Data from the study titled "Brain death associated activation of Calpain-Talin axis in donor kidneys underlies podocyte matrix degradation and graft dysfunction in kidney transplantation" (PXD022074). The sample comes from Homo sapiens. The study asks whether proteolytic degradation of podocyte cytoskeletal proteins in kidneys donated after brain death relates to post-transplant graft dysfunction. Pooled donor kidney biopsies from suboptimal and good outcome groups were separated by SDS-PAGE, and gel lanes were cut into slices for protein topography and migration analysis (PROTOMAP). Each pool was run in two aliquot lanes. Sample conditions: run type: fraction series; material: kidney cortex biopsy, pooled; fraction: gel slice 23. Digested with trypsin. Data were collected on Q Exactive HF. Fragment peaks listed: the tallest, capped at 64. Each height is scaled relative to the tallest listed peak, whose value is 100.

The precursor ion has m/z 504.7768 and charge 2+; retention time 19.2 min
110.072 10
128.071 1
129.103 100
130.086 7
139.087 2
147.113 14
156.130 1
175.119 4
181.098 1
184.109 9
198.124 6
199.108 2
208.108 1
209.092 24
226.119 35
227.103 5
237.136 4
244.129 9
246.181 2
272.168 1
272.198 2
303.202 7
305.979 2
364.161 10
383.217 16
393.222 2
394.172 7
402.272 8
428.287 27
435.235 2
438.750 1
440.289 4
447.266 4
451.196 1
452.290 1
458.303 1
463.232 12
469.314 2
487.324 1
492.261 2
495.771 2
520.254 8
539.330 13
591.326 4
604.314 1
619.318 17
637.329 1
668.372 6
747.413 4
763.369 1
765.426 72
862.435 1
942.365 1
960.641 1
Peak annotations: y1 = 147.113, y2 = 246.181, y3 = 303.202, y4 = 402.272, y5 = 539.330, y6 = 668.372, y7 = 765.426, y7++ = 383.217, y8++ = 447.266, b2 = 244.129, b7 = 763.369, b8 = 862.435, y1-H2O = 129.103, y1-NH3 = 130.086, y7-H2O = 747.413, y8-NH3++ = 438.750, b2-H2O = 226.119, b2-NH3 = 227.103, p-H2O++ = 495.771, internal-HV = 237.136, internal-PEH = 364.161, internal-HVGV = 393.222, internal-PEHV = 463.232, internal-KPEH = 492.261, internal-PEHVG = 520.254, internal-PEHVGV = 619.318, immonium H = 110.072
Best candidate: DKPEHVGVK
Est. probability: 99%
Elemental formula: C44H73N13O14 | Calculated mass: 1007.5400 Da | Precursor error: -0.9 ppm | Bond coverage: 8 of 8 | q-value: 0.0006